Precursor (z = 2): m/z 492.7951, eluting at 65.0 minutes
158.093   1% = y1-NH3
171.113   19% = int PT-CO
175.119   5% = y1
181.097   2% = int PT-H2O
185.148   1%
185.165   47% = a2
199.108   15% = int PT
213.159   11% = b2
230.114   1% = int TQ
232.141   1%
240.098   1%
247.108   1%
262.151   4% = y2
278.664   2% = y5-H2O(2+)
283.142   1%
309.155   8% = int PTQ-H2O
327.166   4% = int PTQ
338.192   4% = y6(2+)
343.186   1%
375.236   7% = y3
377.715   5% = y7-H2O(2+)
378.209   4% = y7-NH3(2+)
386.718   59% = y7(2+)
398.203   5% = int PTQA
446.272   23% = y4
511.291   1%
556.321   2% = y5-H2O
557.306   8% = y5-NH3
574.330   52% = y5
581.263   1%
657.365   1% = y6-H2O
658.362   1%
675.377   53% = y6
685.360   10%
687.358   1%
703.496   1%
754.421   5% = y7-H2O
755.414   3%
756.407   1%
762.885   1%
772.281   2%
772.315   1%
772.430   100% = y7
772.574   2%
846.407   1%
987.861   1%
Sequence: LVPTQALSR (99%)
Elemental formula: C43H77N13O13
Error: -0.7 ppm
Cleavages seen: 7 of 8
Protein match: UVB-resistance protein (B9G79_06835, A0A1Z3N779)
Organism: Bdellovibrio bacteriovorus
Precursor neutral mass: 983.576 Da

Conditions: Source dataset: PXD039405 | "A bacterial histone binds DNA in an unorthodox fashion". Sample conditions: organism: Bdellovibrio bacteriovorus; material: cells; extract: whole cell extract; method: Q Exactive, HCD, 120 min gradient. Digestion protease: trypsin. Fragmentation was carried out by HCD.